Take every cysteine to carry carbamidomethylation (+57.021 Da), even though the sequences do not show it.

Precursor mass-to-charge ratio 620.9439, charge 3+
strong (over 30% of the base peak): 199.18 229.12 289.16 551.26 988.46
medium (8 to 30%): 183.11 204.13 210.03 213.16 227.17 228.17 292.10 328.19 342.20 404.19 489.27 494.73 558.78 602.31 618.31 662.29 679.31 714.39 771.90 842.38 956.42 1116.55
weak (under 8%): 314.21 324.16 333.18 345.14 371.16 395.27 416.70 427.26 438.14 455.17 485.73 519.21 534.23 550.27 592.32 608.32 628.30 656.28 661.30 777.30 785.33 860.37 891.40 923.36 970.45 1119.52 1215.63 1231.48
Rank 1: LISSTQDCNYQFDNR, high
PTMs: only the fixed ones
Monoisotopic mass: 1859.8108 Da
Share of listed intensity explained: 35%
Backbone bonds with an ion: 9 of 14
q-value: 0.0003
Source protein: Apolipoprotein B-100 (apoba, A0A1S3SQ44)
Protein's organism: Salmo salar
Residues the ladder does not order: S4-Q6, D7-C8, N14-R15
Ions assigned:
289.16 → y2
199.18 → a2
551.26 → y4
679.31 → y5
842.38 → y6
227.17 → b2
404.19 → y3
662.29 → y5-NH3
956.42 → y7
1231.48 → y9
661.30 → y5-H2O
314.21 → b3
345.14 → int. TQD
534.23 → y4-NH3

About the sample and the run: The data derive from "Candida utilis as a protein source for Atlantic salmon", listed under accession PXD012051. Species: Salmo salar. Recorded for this sample: material: blood plasma. Proteins were subjected to digestion with trypsin. The instrument used was Q Exactive.